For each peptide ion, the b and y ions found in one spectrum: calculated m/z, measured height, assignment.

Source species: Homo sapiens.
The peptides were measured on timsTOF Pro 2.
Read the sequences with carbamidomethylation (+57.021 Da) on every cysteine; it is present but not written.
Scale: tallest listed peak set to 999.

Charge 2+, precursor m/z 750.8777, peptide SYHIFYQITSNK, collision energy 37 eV
261.1557 378 y2
348.1877 253 y3
388.1616 457 b3
449.2354 298 y4
501.2456 999 b4
562.3195 149 y5
648.3140 428 b5
690.3781 184 y6
811.3774 134 b6
853.4414 298 y7
939.4359 55 b7
1000.5098 457 y8
1052.5200 298 b8
1113.5939 447 y9
1153.5676 144 b9
1250.6528 144 y10

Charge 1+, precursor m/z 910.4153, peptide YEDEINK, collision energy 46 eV
261.1557 605 y2
293.1132 620 b2
374.2398 292 y3
408.1401 430 b3
503.2824 999 y4
537.1827 627 b4
618.3093 430 y5
650.2668 649 b5
747.3519 211 y6
764.3098 416 b6

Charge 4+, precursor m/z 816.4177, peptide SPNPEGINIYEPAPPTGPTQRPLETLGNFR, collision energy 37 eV
525.2303 117 b5
582.2518 729 b6
707.3835 585 y6
793.4259 693 y14^2+
809.3788 999 b8
843.9497 504 y15^2+
892.4761 801 y16^2+
922.4629 855 b9
941.0025 630 y17^2+
976.5211 459 y18^2+
1025.0475 369 y19^2+
1046.5629 558 y9
1085.5262 252 b10
1089.5687 414 y20^2+
1171.1003 549 y21^2+
1214.5688 531 b11
1382.6587 603 b13

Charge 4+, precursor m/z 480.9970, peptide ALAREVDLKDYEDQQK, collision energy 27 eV
412.2667 717 b4
518.2569 871 y4
527.2460 743 y8^2+
556.3090 717 b10^2+
583.7880 999 y9^2+
647.2995 922 y5
755.4046 897 b7
868.4887 320 b8
925.3898 371 y7
1053.4847 615 y8

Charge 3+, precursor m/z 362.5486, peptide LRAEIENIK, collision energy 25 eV
270.1924 495 b2
341.2296 504 b3
374.2398 356 y3
470.2665 643 b8^2+
470.2722 678 b4
503.2824 999 y4
583.3562 113 b5
616.3665 226 y5
712.3988 443 b6
826.4418 530 b7

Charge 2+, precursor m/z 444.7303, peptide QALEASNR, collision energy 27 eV
313.1870 999 b3
376.1939 366 y3
447.2310 536 y4
576.2736 512 y5
689.3577 889 y6
760.3948 256 y7

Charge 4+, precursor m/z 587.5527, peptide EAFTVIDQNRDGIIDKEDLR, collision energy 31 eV
288.2030 545 y2
388.2009 497 y6^2+
403.2299 320 y3
444.7429 150 y7^2+
529.7957 251 y9^2+
532.2725 470 y4
548.2715 182 b5
587.3091 358 y10^2+
587.7962 657 b10^2+
645.3097 342 b11^2+
660.3675 497 y5
665.3597 625 y11^2+
722.3812 246 y12^2+
730.3624 342 b13^2+
775.3945 967 y6
776.3825 363 b7
786.4105 353 y13^2+
786.9045 604 b14^2+
843.9239 999 y14^2+
844.4179 619 b15^2+
888.4785 203 y7
900.4659 609 y15^2+
908.4654 144 b16^2+
950.0002 289 y16^2+
1000.5240 470 y17^2+
1109.5768 53 y19^2+

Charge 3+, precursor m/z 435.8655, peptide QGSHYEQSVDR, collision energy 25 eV
273.1194 478 b3
290.1459 999 y2
389.2143 811 y3
410.1783 965 b4
448.7090 512 y7^2+
476.2463 922 y4
517.2385 470 y8^2+
560.7545 819 y9^2+
573.2416 384 b5
589.2653 538 y10^2+
604.3049 555 y5
702.2842 777 b6
733.3475 692 y6
896.4108 751 y7

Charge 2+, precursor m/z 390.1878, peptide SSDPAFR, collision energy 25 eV
322.1874 318 y2
393.2245 312 y3
458.1881 53 b5
490.2773 999 y4
605.3042 339 y5
692.3362 183 y6